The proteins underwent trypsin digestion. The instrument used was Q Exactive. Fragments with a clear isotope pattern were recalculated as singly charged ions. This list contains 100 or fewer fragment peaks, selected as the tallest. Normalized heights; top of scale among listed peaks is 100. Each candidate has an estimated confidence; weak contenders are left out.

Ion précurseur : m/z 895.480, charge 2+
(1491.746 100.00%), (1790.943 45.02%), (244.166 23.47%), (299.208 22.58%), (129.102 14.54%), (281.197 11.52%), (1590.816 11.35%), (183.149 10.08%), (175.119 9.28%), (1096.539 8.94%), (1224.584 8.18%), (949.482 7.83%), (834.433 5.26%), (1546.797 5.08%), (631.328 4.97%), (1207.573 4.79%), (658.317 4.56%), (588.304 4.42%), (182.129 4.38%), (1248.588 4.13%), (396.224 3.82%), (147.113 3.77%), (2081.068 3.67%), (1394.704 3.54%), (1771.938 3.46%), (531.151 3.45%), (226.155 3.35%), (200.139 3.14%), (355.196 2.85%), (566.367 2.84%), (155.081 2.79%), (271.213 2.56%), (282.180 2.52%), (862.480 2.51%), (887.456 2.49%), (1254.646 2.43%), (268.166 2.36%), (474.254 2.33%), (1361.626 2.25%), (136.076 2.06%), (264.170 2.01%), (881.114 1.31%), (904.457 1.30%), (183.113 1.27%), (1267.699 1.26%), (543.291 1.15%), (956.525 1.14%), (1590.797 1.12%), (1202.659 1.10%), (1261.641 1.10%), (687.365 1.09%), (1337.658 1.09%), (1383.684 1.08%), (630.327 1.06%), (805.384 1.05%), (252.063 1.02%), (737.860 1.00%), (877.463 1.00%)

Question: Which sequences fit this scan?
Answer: KAVPGIQFDFVNTEPK
Probability: 0.99

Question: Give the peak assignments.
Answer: 147.113 y1; 244.166 y2; 474.254 y4; 588.304 y5; 687.365 y6; 834.433 y7; 1096.539 y9; 1224.584 y10; 1337.658 y11; 1394.704 y12; 1491.746 y13; 1590.816 y14; 200.139 b2; 299.208 b3; 566.367 b6; 956.525 b9; 1202.659 b11; 1546.797 b14; 129.102 y1-H2O; 226.155 y2-H2O; 355.196 y3-H2O; 1207.573 y10-NH3; 737.860 y13-NH3 2+; 182.129 b2-H2O; 183.113 b2-NH3; 281.197 b3-H2O; 282.180 b3-NH3; 543.291 b10-H2O 2+; 271.213 a3; 155.081 int. PG; 268.166 int. AVP; 396.224 int. PGIQ; 658.317 int. PGIQFD

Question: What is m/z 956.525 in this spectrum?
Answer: For m/z 956.525, the assignment is b9: the first 9 residues (KAVPGIQFD), charge 1+.

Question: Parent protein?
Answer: Hyaluronan/mRNA-binding protein domain-containing protein (NEMVEDRAFT_v1g240667, A7RTY8), residues 329 to 344.